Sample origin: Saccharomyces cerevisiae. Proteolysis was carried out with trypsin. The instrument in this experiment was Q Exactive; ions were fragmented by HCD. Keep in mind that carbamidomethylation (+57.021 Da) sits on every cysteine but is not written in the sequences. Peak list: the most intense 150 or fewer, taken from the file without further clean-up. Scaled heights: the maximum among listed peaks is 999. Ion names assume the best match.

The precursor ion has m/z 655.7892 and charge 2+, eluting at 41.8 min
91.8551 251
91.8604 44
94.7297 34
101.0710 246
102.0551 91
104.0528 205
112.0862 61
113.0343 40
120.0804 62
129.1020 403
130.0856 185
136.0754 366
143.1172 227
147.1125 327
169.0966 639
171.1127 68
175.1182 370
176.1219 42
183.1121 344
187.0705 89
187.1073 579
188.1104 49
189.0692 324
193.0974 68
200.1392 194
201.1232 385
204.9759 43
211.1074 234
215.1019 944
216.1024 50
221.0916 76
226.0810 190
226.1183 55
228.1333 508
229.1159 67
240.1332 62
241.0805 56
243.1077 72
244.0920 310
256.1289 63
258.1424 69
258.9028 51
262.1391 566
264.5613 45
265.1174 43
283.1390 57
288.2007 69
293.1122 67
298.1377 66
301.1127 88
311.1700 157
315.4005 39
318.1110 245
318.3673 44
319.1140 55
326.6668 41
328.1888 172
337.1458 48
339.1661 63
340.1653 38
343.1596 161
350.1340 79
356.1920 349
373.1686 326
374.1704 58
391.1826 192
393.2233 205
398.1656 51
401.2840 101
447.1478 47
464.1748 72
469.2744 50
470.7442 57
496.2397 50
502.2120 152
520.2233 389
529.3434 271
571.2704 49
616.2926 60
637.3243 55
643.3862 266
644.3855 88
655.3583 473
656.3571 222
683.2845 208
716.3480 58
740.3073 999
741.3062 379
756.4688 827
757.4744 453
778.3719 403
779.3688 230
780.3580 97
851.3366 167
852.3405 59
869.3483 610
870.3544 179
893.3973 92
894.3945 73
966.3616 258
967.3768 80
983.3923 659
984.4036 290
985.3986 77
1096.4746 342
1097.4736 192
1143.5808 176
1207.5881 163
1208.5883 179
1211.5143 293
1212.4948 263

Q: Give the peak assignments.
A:
mz,ion
147.1125,y1
262.1391,y2
391.1826,y3
520.2233,y4
683.2845,y5
740.3073,y6
869.3483,y7
983.3923,y8
1096.4746,y9
215.1019,b2
328.1888,b3
571.2704,b5
129.1020,y1-H2O
130.0856,y1-NH3
373.1686,y3-H2O
502.2120,y4-H2O
851.3366,y7-H2O
966.3616,y8-NH3
187.1073,a2
187.0705,internal-EG
193.0974,internal-GY-CO
200.1392,internal-LN-CO
201.1232,internal-DL-CO
221.0916,internal-GY
226.0810,internal-NE-H2O
228.1333,internal-LN
229.1159,internal-DL
244.0920,internal-NE
265.1174,internal-YE-CO
293.1122,internal-YE
301.1127,internal-NEG
343.1596,internal-DLN
350.1340,internal-EGY
464.1748,internal-NEGY
102.0551,imm. E
136.0754,imm. Y
188.1104,a2 isotope
374.1704,y3-H2O isotope
741.3062,y6 isotope
852.3405,y7-H2O isotope
870.3544,y7 isotope
984.4036,y8 isotope
985.3986,y8 2nd isotope
1097.4736,y9 isotope

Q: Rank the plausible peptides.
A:
  VDLNEGYEEDK	99%